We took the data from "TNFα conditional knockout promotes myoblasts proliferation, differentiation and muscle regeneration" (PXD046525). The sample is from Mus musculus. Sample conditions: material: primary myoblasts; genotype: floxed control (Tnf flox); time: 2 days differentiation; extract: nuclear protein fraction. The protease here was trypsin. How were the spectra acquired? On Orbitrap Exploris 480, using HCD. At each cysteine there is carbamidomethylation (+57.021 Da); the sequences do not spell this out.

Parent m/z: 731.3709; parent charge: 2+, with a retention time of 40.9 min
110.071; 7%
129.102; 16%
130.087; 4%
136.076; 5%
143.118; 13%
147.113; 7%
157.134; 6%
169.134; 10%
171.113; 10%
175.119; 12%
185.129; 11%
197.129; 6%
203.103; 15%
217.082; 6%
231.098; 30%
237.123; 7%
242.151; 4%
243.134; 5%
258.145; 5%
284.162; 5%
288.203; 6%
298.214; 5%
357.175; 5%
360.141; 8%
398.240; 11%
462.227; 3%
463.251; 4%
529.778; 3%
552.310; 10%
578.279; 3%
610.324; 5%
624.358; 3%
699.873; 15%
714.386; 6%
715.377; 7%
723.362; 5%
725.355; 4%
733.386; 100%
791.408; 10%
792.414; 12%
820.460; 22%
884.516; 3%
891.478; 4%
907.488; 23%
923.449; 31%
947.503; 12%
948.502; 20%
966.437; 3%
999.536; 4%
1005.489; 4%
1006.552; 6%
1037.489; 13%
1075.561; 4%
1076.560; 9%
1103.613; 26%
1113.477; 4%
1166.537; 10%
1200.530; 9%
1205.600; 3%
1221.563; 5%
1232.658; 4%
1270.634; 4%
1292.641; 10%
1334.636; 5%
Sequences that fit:
1) AVSEQGVCTLEIR (confidence 0.90)
Formula: C60H104N18O22S; Mass error: -1.4 ppm; Matched intensity: 11%; Bonds covered: 7 of 12; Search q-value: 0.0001; Protein match: Myosin-binding protein H (Mybph, P70402); Position in protein: 436-448; Taxon: Mus musculus; Neutral mass: 1460.727 Da; Order not shown by the fragments: A1-V2, G6-V7, C8-E11
Fragment ions:
* 175.119 = y1
* 288.203 = y2
* 791.408 = y6
* 947.503 = y8
* 1075.561 = y9
* 171.113 = b2
* 258.145 = b3
* 143.118 = a2